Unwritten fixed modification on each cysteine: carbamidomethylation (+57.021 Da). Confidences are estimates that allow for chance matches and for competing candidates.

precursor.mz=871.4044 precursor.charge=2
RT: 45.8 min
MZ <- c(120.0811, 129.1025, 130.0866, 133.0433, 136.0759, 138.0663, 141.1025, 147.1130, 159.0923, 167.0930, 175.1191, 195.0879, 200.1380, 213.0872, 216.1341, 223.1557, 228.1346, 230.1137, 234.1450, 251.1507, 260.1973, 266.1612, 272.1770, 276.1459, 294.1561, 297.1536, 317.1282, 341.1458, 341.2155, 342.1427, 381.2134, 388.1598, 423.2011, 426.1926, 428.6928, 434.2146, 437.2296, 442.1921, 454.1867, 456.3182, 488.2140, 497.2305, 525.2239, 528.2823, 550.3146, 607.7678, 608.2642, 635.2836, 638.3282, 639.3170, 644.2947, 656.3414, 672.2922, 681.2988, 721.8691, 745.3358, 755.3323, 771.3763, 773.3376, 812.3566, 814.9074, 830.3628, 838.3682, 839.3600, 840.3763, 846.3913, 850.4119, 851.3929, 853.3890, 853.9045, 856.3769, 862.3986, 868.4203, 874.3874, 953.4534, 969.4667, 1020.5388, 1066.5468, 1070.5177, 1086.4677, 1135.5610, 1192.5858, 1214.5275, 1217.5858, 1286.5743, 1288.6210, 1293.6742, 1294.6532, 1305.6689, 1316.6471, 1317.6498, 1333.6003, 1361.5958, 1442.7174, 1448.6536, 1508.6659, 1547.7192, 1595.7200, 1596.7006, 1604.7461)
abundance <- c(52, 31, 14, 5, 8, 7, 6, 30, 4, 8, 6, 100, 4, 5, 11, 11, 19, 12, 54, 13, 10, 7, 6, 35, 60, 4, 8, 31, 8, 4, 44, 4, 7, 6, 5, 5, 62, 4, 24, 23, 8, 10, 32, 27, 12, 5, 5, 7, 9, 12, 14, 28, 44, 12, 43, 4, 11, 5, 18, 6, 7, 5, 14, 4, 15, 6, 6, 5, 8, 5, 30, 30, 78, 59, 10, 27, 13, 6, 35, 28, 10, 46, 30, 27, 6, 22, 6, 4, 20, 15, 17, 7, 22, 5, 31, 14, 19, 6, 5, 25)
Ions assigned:
ion	m/z
y1	147.11
y2	234.15
y3	381.21
y4	528.28
y5	656.34
y7	868.42
y8	969.47
y9	1070.52
y10	1217.59
y11	1288.62
y12	1448.65
y13	1547.72
y14	1604.75
b2	195.09
b3	294.16
b4	454.19
b5	525.22
b6	672.29
b7	773.34
b8	874.39
b10	1086.47
b11	1214.53
b11++	607.77
b12	1361.60
b12++	681.30
b13	1508.67
y1-H2O	129.10
y1-NH3	130.09
y2-H2O	216.13
y5-H2O	638.33
y5-NH3	639.32
y7-H2O	850.41
y7-NH3	851.39
b3-H2O	276.15
b7-H2O	755.33
b8-H2O	856.38
b8-H2O++	428.69
a2	167.09
a3	266.16
a4	426.19
a5	497.23
a6	644.29
a7	745.34
a8	846.39
a12	1333.60
precursor-H2O++	862.40
PD internal	213.09
GVC internal	317.13
PDQ internal	341.15
GVCA internal	388.16
QFF internal	423.20
TPDQ internal	442.19
PDQF internal	488.21
PDQFF internal	635.28
Imm-F	120.08
Imm-C(cam)	133.04
PDQ internal 13C	342.14
b11++ 13C	608.26
Ranked matches:
1. HGVCAFTTPDQFFSK (confidence 99%)
Modifications: only the fixed ones
Chemical formula: C79H112N20O23S
Calculated mass: 1740.7930 Da
Precursor error: +0.7 ppm
Protein's organism: Photorhabdus laumondii
Observed mass: 1740.794 Da

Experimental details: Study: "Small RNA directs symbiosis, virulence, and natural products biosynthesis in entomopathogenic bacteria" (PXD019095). Species sampled: Photorhabdus laumondii. The digestion used trypsin. Spectrometer: Q Exactive.